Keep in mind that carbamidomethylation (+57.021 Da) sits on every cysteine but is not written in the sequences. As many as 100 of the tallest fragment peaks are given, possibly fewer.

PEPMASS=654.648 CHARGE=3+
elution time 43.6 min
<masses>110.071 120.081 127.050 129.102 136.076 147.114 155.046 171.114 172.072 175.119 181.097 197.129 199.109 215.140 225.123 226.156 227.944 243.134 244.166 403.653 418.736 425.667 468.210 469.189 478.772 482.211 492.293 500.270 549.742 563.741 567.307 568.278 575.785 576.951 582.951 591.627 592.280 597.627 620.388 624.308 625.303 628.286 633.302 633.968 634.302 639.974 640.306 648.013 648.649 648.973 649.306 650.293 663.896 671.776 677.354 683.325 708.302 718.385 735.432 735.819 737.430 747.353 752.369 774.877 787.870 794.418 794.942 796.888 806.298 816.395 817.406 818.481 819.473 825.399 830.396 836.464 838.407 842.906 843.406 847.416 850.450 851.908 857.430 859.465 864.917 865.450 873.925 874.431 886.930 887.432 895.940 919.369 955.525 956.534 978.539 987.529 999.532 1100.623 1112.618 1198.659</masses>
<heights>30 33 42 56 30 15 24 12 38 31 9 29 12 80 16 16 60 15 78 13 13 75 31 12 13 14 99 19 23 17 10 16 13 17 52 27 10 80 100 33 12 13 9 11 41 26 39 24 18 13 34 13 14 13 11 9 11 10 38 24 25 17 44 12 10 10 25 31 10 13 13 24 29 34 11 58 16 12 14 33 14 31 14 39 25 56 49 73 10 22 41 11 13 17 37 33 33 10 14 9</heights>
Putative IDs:
* GNPTVEVDLYTDKGLFR, carrying a calcium ion in place of two protons (+37.947 Da) at an undetermined site 90%
Protein match: phosphopyruvate hydratase (Eno1, G5C546)
Protein positions: 16-32
Marked peaks: 175.12 (y1) | 492.29 (y4) | 620.39 (y5) | 836.46 (y7) | 418.74 (y7²⁺) | 999.53 (y8) | 500.27 (y8²⁺) | 1112.62 (y9) | 633.30 (y10²⁺) | 747.35 (y12²⁺) | 796.89 (y13²⁺) | 847.42 (y14²⁺) | 895.94 (y15²⁺) | 597.63 (y15³⁺) | 172.07 (b2) | 735.82 (b13²⁺) | 718.39 (y6-NH3) | 787.87 (y13-H2O²⁺) | 838.41 (y14-H2O²⁺) | 886.93 (y15-H2O²⁺) | 887.43 (y15-NH3²⁺) | 155.05 (b2-NH3) | 648.65 (p-H2O³⁺) | 648.97 (p-NH3³⁺) | 120.08 (immonium F) | 136.08 (immonium Y)

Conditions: Species listed for the study: Mus musculus and Heterocephalus glaber. Recorded for this sample: extract: in-gel tryptic digest. The protease here was trypsin. Recorded with HCD fragmentation (instrument: Orbitrap Exploris 480).